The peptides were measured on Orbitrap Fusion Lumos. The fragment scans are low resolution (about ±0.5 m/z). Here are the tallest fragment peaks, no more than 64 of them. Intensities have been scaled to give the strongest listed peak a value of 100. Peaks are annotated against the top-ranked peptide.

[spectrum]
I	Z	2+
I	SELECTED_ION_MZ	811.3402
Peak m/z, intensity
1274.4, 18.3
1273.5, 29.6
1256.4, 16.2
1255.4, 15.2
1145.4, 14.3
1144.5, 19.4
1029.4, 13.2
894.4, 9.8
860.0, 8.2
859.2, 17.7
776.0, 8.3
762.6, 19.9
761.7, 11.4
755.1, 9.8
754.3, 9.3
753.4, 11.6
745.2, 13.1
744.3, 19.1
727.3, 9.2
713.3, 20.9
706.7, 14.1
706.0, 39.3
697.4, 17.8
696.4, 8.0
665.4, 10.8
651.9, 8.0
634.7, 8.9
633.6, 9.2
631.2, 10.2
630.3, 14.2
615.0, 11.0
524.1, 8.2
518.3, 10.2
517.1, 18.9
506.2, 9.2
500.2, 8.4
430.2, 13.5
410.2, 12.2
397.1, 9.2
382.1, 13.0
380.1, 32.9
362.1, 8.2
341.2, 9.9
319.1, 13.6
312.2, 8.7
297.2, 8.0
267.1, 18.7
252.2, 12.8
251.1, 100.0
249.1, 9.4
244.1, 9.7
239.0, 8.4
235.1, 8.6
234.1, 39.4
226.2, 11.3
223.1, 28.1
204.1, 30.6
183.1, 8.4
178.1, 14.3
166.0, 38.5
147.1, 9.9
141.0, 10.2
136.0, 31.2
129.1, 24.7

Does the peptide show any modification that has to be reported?
Yes, it has phosphorylation on S10.

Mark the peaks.
147.1 y1 +K, 204.1 y2 +G, 319.1 y3 +D, 615.0 y5 +S(ph)E, 251.1 b2 +LH, 380.1 b3 +E, 665.4 b6 +DGI, 894.4 b8 +DN, 651.9 b11++ +LS(ph)E, 129.1 y1-H2O, 517.1 y5-H3PO4, 630.3 y6-H3PO4, 744.3 y7-H3PO4, 859.2 y8-H3PO4, 1029.4 y10-H3PO4, 1144.5 y11-H3PO4, 1273.5 y12-H3PO4, 706.0 y13-H3PO4++, 362.1 b3-H2O, 223.1 a2, 524.1 a5, 430.2 y4-H2O or y8-H3PO4++, 762.6 parent-H3PO4++, 860.0 y8-H3PO4 iso1, 1145.4 y11-H3PO4 iso1, 1274.4 y12-H3PO4 iso1

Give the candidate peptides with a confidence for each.
LHEDGIDNLS(ph)EDGK [99%]

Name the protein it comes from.
tRNA pseudouridine synthase Pus10 (Pus10, Q9D3U0), residues 73 to 86.

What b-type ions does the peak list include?
b2, b3, b6, b8 and b11.

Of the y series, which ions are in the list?
y1, y2, y3 and y5.

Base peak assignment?
That's b2 at m/z 251.1, in other words the first 2 residues (LH), charge 1+.